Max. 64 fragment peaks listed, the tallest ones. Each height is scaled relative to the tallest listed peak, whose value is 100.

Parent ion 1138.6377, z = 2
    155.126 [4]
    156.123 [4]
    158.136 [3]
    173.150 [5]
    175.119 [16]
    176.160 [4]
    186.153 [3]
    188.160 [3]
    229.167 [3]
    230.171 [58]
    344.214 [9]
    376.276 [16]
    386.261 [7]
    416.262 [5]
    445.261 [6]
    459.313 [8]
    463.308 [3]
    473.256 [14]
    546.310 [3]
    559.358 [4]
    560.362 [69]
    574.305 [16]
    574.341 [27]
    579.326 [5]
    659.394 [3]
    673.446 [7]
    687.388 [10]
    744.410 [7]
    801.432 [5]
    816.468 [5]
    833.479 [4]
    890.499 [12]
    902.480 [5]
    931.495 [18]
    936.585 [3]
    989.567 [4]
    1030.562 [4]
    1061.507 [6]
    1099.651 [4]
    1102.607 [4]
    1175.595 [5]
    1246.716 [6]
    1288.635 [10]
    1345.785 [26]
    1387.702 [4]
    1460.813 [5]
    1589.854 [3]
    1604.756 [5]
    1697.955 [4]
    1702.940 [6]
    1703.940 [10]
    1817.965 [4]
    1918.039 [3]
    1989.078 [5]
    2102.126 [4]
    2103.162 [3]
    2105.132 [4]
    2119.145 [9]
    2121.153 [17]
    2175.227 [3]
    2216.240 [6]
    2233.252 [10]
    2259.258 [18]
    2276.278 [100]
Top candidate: TK[+229.1629]DIEDVFYK[+229.1629]YGAIR
Match confidence: very high
Runners-up: none in contention
Modifications: a TMT 6/10/11-plex tag on K2 and a TMT 6/10/11-plex tag on K10
Elemental formula: C100[13C]8H168N22[15N]2O29
Theoretical neutral mass: 2275.2618 Da
Error: -0.4 ppm
Share of listed intensity explained: 49%
Cleavages seen: 14 of 14
Source protein: Serine/arginine-rich splicing factor 1 (SRSF1, Q07955)
Protein's organism: Homo sapiens
Assigned peaks: y1 175.12; whole tag 230.17; y4 416.26; b2 459.31; b3 574.34; y5 579.33; b5 816.47; b6 931.50; y6 936.59; b7 1030.56; y7 1099.65; y8 1246.72; y9 1345.79; y10 1460.81; y11 1589.85; b10 1697.96; y12 1702.94; y12 isotope 1703.94; y13 1817.97; b12 1918.04; b13 1989.08; y14 2175.23; prec 2276.28

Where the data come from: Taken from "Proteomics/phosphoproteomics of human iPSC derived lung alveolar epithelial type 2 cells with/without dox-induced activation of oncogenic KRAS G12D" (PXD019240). The origin of the sample is Homo sapiens. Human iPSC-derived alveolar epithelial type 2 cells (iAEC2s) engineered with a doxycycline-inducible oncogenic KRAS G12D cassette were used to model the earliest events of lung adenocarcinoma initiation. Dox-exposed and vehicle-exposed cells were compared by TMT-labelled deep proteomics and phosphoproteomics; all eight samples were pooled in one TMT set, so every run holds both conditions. Experimental condition: strain: iPSC line with NKX2-1 GFP and SFTPC tdTomato reporters; material: iPSC-derived alveolar epithelial type 2 cells; genotype: doxycycline-inducible KRAS G12D in AAVS1; extract: whole proteome; tmt mix: doxycycline vs vehicle. For digestion, trypsin was used. These spectra were measured on Q Exactive HF-X. Note that fragments of known charge are reported as if singly charged.